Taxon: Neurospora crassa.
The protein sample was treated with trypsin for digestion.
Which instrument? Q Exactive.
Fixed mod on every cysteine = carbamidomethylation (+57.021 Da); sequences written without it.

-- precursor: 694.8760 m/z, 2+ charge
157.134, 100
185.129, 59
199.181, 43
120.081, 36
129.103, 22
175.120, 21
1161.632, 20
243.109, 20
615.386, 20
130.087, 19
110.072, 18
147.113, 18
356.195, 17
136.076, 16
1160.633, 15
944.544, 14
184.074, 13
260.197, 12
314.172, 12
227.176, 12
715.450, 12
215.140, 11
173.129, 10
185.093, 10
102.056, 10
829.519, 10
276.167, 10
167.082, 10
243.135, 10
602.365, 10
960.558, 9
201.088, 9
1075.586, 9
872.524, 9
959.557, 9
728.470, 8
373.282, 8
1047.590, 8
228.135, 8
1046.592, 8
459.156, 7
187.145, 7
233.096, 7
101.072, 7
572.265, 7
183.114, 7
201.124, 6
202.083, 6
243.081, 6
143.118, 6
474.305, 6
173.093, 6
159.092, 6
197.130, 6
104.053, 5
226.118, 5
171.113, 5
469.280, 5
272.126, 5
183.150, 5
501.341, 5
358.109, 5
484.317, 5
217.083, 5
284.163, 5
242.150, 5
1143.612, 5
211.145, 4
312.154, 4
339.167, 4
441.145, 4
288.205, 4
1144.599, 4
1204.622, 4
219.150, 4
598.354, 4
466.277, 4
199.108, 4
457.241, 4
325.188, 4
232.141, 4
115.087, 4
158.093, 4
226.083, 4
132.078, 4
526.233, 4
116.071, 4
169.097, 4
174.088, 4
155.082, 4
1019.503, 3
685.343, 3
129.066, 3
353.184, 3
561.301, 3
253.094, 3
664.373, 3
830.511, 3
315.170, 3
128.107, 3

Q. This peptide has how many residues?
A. It has 12 residues.

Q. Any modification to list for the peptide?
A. No.

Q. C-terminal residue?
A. That is lysine (K).

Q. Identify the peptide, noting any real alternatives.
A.
#1 ALEMDTINQILK (0.99)

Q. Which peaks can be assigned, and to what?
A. 157.134 a2+ | 185.129 b2+ | 129.103 y1-H2O+ | 615.386 y5+ | 130.087 y1-NH3+ | 147.113 y1+ | 356.195 internal INQ | 944.544 y8+ | 260.197 y2+ | 314.172 b3+ | 102.056 imm. E | 829.519 y7+ | 1075.586 y9+ | 728.470 y6+ | 373.282 y3+ | 101.072 imm. Q | 104.053 imm. M | 469.280 internal INQI | 501.341 y4+ | 484.317 y4-NH3+ | 1204.622 y10+ | 598.354 y5-NH3+ | 457.241 internal TINQ

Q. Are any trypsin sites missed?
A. The peptide contains none.

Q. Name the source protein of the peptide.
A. RNA helicase (NCU02685, Q7SH44), residues 794 to 805.

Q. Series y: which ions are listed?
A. y1, y2, y3, y4, y5, y6, y7, y8, y9 and y10.

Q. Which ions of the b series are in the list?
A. b2 and b3.